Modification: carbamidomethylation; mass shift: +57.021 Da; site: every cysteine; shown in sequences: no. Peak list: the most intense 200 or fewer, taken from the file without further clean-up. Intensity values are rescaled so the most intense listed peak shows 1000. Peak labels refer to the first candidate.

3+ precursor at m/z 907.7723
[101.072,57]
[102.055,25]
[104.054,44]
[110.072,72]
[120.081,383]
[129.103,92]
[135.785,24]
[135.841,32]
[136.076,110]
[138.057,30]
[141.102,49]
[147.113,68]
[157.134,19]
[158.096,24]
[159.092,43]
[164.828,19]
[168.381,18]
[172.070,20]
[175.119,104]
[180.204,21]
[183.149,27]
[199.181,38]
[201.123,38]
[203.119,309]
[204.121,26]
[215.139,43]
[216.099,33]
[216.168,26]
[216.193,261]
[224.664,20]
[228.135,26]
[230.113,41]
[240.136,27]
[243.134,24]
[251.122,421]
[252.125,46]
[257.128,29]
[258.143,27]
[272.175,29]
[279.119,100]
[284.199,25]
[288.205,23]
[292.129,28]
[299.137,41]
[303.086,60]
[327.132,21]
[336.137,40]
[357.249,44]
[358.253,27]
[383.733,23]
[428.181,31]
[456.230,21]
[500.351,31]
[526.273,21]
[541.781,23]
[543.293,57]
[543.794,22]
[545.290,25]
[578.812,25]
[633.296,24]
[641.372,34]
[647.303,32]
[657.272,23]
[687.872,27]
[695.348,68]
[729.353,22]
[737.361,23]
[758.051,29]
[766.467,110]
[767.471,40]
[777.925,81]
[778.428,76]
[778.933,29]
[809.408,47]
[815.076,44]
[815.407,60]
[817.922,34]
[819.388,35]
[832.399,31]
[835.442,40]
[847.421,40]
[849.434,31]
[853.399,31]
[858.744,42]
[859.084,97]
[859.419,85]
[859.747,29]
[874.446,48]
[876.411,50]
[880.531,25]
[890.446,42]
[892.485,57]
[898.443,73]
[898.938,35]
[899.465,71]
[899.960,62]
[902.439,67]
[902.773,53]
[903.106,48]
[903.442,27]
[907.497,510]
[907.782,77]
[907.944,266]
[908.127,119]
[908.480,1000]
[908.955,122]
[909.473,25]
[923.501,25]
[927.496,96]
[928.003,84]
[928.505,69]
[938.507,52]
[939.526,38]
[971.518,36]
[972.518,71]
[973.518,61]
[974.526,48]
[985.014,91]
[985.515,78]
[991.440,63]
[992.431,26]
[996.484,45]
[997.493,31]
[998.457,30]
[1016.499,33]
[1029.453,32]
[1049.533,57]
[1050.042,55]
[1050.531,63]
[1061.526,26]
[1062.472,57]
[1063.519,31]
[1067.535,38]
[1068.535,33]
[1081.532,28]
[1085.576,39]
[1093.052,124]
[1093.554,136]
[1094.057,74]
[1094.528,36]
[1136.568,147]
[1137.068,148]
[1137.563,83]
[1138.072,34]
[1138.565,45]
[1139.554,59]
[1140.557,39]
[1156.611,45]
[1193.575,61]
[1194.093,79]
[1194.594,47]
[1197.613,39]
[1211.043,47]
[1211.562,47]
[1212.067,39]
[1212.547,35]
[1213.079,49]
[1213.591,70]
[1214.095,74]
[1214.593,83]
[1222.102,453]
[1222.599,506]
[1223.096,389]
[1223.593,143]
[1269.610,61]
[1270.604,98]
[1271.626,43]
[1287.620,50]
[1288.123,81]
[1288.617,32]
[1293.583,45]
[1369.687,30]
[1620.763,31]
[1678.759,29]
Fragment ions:
175.119 y1
288.205 y2
500.351 y4
766.467 y6
383.733 y6^2+
938.507 y8
1085.576 y9
543.293 y9^2+
1156.611 y10
578.812 y10^2+
777.925 y13^2+
835.442 y14^2+
927.496 y16^2+
985.014 y17^2+
1049.533 y18^2+
1093.052 y19^2+
1136.568 y20^2+
1193.575 y21^2+
1222.102 y22^2+
1287.620 y23^2+
858.744 y23^3+
279.119 b2
336.137 b3
1213.079 y22-H2O^2+
251.122 a2
172.070 int(GN)
215.139 int(EL-CO)
243.134 int(EL)
102.055 Imm-E
104.054 Imm-M
110.072 Imm-H
120.081 Imm-F
252.125 a2 M+1
543.794 y9^2+ M+1
767.471 y6 M+1
778.428 y13^2+ M+1
778.933 y13^2+ M+2
859.084 y23^3+ M+1
859.419 y23^3+ M+2
859.747 y23^3+ M+3
928.003 y16^2+ M+1
928.505 y16^2+ M+2
985.515 y17^2+ M+1
1050.042 y18^2+ M+1
1093.554 y19^2+ M+1
1094.057 y19^2+ M+2
1137.068 y20^2+ M+1
1137.563 y20^2+ M+2
1138.072 y20^2+ M+3
1213.591 y22-H2O^2+ M+1
1214.095 y22-H2O^2+ M+2
1214.593 y22-H2O^2+ M+3
1222.599 y22^2+ M+1
1223.096 y22^2+ M+2
1223.593 y22^2+ M+3
1288.123 y23^2+ M+1
1288.617 y23^2+ M+2
Interpretation: FMGNSSEDALDRELAFGDHELVIR
Confidence in the match: firm
Other possibilities: none
Modifications: none; Molecular formula: C117H181N33O40S; Backbone bonds with an ion: 17 of 23; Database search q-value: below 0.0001; From protein: Sodium/hydrogen exchanger 6 (SLC9A6, Q92581); Precursor neutral mass: 2720.295 Da; Order taken from the database: A9-L10, R12-L14, G17-D18, H19-E20, L21-V22

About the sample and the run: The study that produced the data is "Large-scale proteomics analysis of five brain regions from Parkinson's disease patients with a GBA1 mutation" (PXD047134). The sample under study is from Homo sapiens. Experimental condition: material: brain tissue; clinical group: idiopathic Parkinson's disease. Proteins were digested with trypsin. The instrument in this experiment was Q Exactive HF; ions were fragmented by HCD.